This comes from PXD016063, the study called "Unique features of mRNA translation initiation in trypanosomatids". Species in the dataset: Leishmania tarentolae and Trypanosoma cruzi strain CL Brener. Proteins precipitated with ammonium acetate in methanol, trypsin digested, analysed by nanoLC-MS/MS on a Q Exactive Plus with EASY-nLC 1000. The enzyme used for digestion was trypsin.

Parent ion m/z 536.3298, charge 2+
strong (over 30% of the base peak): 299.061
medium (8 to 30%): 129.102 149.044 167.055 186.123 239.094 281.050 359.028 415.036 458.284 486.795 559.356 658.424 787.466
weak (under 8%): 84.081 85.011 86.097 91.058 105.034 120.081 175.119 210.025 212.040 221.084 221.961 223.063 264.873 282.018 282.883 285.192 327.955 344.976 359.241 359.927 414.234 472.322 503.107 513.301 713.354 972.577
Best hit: VGKEVSLAIR - almost certain
Modifications: none
Elemental formula: C47H86N14O14
Theoretical neutral mass: 1070.6448 Da
Intensity explained: 28%
Backbone bonds with an ion: 8 of 9
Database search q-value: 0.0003
Assigned peaks:
  175.119 y1+
  359.241 y3+
  472.322 y4+
  559.356 y5+
  658.424 y6+
  787.466 y7+
  458.284 y8++
  972.577 y9+
  486.795 y9++
  285.192 b3+
  414.234 b4+
  513.301 b5+
  129.102 a2+
  84.081 K-NH3 immonium
  86.097 L/I immonium